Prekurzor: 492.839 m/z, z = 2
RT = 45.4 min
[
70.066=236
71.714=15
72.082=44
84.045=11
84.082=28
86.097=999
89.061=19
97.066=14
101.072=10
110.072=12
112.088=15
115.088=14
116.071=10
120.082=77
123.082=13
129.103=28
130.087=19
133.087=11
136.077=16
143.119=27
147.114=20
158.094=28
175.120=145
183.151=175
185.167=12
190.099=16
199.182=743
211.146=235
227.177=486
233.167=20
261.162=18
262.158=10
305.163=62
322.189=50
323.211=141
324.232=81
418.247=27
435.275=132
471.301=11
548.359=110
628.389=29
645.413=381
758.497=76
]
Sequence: LLLPLIFR (confidence 99%)
Matched intensity: 92%
Precursor neutral mass: 983.663 Da
Interpreted peaks: y(1) at 175.12, y(2) at 322.19, y(3) at 435.28, y(4) at 548.36, y(5) at 645.41, y(5)++ at 323.21, y(6) at 758.50, b(2) at 227.18, y(1)-NH3 at 158.09, y(2)-NH3 at 305.16, y(3)-NH3 at 418.25, y(5)-NH3 at 628.39, a(2) at 199.18, internal LP-CO at 183.15, internal LP at 211.15, internal IF-CO at 233.17, internal IF at 261.16, internal LLP at 324.23, internal PLIF at 471.30, immonium P at 70.07, immonium L/I at 86.10, immonium R-NH3 at 112.09, immonium F at 120.08

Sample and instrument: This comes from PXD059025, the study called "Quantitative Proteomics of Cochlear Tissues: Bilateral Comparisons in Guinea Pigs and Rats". Species listed for the study: Rattus norvegicus and Cavia porcellus. The proteins were cleaved with trypsin. Measured on Q Exactive (HCD).